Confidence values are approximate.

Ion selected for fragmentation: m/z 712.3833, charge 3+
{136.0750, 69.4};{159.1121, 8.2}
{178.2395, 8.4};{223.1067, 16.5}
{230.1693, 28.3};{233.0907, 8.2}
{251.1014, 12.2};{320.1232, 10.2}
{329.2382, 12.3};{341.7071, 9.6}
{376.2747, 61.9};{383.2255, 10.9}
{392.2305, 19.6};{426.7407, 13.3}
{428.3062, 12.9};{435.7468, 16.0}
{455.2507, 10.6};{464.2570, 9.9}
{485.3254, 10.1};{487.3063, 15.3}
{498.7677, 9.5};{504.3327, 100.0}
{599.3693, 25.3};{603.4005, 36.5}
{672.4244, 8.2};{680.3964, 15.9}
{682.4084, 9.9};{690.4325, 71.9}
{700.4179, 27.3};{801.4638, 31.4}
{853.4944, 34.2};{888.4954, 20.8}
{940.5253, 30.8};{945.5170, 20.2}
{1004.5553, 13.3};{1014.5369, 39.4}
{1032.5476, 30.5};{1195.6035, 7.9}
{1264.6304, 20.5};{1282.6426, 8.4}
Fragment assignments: 376.2747 (y1), 504.3327 (y2), 603.4005 (y3), 690.4325 (y4), 853.4944 (y5), 940.5253 (y6), 329.2382 (b1), 428.3062 (b2), 485.3254 (b3), 599.3693 (b4), 700.4179 (b5), 801.4638 (b6), 888.4954 (b7), 945.5170 (b8), 1032.5476 (b9), 1195.6035 (b10), 1282.6426 (b11), 487.3063 (y2-NH3), 672.4244 (y4-H2O), 682.4084 (b5-H2O), 1014.5369 (b9-H2O), 1264.6304 (b11-H2O), 1004.5553 (a9), 223.1067 (internal-SY-CO), 233.0907 (internal-SY-H2O), 251.1014 (internal-SY), 136.0750 (imm(Y)), 230.1693 (intact tag)
Possible sequences:
#1 (tmt)-VVGNTTSGSYSYSVQK(tmt) - very strong
Modifications: a TMT 6/10/11-plex tag on the N-terminus and a TMT 6/10/11-plex tag on K16
Formula: C88[13C]8H153N21[15N]2O31
Mass error: -1.5 ppm
Cleavages seen: 15 of 15
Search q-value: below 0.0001
Precursor neutral mass: 2134.128 Da
Stretches of unproven order: none

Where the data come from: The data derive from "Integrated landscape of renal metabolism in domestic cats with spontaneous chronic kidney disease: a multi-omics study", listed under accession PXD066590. Taxonomy: Felis catus. Recorded for this sample: material: kidney cortex. The proteins had been digested by trypsin. Recorded on Orbitrap Fusion Lumos.